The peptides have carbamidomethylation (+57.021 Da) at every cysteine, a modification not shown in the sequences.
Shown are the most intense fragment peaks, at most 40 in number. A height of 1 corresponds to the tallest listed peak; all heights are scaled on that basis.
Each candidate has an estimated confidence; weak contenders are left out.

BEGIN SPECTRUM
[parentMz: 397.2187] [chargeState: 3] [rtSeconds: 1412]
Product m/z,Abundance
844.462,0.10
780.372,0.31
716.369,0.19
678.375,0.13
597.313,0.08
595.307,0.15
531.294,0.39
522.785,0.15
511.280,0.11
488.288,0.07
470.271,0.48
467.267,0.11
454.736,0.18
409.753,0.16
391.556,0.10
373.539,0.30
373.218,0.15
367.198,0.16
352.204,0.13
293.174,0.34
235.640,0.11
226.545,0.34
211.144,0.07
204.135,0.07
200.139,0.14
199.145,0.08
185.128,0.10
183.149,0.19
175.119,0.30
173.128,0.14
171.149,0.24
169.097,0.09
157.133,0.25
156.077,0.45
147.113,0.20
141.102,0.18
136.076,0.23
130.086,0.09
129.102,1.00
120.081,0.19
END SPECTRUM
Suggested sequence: APLKYM[Oxidation]PPTR (confidence 99%)
Intensity explained: 33%
Backbone bonds with an ion: 7 of 9
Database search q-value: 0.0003
Protein match: D-lysine 5,6-aminomutase subunit alpha (CBS1_00010, A0ABX5QUD7)
Position in protein: 370-379
Neutral mass: 1188.634 Da
Residues the ladder does not order: Y5-M6, P8-T9
Explained peaks: 136.08 Y immonium, 141.10 a(2), 169.10 b(2), 175.12 y(1), 235.64 y(4)^2, 373.22 y(3), 373.54 y(9)^3, 454.74 y(7)^2, 470.27 y(4), 511.28 y(8)^2, 716.37 y(6)-64, 780.37 y(6), 844.46 y(7)-64

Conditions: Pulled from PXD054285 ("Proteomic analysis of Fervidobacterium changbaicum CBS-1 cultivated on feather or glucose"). Derived from Fervidobacterium changbaicum. Comparative shotgun proteomics of the thermophilic bacterium Fervidobacterium changbaicum CBS-1 grown anaerobically on chicken feather or glucose as sole carbon source. Cellular proteome and exoproteome were analysed to find enzymes involved in feather keratin degradation. Experimental condition: strain: CBS-1; genome: CP026721. The digest was prepared with trypsin. Spectrometer: Orbitrap Exploris 480.